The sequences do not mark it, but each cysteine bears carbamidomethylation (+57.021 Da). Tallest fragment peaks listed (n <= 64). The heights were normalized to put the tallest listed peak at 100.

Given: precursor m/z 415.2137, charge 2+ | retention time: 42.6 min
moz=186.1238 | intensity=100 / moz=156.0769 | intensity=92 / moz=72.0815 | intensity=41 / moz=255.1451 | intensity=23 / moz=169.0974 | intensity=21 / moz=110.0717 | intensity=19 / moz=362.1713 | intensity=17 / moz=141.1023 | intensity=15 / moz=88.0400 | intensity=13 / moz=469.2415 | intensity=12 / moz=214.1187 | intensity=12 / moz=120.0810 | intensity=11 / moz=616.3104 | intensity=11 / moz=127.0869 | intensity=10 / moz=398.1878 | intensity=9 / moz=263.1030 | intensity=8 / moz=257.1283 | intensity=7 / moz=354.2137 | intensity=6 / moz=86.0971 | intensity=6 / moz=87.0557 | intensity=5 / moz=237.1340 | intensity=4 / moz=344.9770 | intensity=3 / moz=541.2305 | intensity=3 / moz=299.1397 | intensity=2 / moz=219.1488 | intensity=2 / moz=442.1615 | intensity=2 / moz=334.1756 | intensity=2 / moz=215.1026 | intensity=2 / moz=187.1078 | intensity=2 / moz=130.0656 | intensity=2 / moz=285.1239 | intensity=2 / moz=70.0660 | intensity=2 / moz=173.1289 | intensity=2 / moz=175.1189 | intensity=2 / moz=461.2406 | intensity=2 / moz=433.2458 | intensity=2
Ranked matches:
1. NVFDVVH - 99%
Modifications: none
Elemental formula: C38H56N10O11
Calculated mass: 828.4130 Da
Share of listed intensity explained: 80%
Cleavages seen: 5 of 6
From protein: Bacterial bifunctional deaminase-reductase C-terminal domain-containing protein (FRAAL4173, Q0RI56)
Species: Frankia alni
Neutral mass: 828.413 Da
Order taken from the database: N1-V2
Fragment matches: 186.1238 = a2, 156.0769 = y1, 72.0815 = Imm-V, 255.1451 = y2, 110.0717 = Imm-H, 362.1713 = int. VFD, 88.0400 = Imm-D, 469.2415 = y4, 214.1187 = b2, 120.0810 = Imm-F, 616.3104 = y5, 263.1030 = int. FD, 354.2137 = y3, 87.0557 = a1, 237.1340 = y2-H2O, 215.1026 = int. DV, 187.1078 = int. DV-CO, 461.2406 = int. VFDV

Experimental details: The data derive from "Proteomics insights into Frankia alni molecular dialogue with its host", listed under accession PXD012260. The sample was taken from Frankia alni ACN14a. Recorded for this sample: strain: ACN14a. Proteolytic enzyme: trypsin. Spectra were acquired on Q Exactive.